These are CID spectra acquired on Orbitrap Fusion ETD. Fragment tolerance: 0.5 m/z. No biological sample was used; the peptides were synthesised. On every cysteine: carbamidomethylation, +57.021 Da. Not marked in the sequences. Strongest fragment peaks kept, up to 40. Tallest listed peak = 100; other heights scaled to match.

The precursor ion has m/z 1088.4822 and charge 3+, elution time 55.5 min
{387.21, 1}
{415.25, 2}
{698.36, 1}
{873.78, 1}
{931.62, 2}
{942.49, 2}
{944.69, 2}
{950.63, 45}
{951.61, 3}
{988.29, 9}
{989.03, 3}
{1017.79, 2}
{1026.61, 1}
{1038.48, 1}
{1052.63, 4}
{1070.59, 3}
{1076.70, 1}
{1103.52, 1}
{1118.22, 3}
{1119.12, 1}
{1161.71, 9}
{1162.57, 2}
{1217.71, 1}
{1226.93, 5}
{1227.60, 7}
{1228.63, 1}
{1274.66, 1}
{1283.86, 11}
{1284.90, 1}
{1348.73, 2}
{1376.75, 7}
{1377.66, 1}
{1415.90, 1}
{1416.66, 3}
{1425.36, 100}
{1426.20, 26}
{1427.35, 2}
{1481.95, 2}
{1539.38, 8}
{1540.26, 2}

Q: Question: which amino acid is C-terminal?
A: Arginine (R).

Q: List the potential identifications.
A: {"SVDLPGELMSMEIDLEDDVHSSSANNTSDR": "very strong"}

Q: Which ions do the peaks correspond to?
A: 931.62 y17++ | 950.63 y26+++ | 988.29 y18++ or y27+++ | 1052.63 y19++ | 1118.22 y20++ | 1161.71 y21++ | 1226.93 y22++ | 1283.86 y23++ | 1376.75 y25++ | 1425.36 y26++ | 1481.95 y27++ | 1539.38 y28++

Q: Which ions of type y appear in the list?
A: y17, y19, y20, y21, y22, y23, y25, y26, y27 and y28.